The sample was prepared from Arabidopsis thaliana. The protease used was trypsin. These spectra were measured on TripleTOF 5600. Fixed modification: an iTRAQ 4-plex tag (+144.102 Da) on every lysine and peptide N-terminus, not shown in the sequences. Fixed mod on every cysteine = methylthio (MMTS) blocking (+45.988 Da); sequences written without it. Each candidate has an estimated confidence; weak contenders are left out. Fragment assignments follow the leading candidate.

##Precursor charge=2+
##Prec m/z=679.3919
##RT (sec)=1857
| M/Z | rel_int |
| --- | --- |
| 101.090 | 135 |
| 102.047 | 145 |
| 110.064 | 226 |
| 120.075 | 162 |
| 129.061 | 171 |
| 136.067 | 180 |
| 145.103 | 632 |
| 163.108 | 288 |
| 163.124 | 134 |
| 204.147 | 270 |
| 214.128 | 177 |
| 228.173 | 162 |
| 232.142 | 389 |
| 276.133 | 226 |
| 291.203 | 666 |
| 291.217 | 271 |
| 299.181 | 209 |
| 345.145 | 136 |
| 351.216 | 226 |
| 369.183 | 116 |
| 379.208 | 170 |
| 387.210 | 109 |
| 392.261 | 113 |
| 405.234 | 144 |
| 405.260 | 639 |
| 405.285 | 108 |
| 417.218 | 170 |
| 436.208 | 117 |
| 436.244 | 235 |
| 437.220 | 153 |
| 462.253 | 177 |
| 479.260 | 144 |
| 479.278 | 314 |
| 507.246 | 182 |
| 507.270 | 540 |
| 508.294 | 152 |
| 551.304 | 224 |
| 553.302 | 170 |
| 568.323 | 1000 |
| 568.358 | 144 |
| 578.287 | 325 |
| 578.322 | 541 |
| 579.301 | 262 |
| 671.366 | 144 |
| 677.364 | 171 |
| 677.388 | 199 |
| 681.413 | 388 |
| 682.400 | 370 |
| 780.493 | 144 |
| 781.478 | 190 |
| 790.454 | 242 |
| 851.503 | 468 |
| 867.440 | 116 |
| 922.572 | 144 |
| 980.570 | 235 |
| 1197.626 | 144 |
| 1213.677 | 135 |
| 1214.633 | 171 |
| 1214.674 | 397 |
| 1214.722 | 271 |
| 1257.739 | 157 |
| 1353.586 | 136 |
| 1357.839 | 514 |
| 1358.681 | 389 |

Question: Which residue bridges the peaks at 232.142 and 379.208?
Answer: The difference is 147.066, which corresponds to phenylalanine (F), residue mass 147.068.

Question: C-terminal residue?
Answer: The residue is lysine (K).

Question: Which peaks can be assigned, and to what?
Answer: 291.217: y1, 405.260: y2, 568.323: y3, 681.413: y4, 851.503: y6, 232.142: b1, 379.208: b2, 507.270: b4, 677.364: b6, 790.454: b7, 551.304: y3-NH3, 204.147: a1, 351.216: a2, 479.278: a4, 276.133: internal-FGA

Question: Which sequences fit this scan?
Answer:
1. SFGAAVIYNK, 99%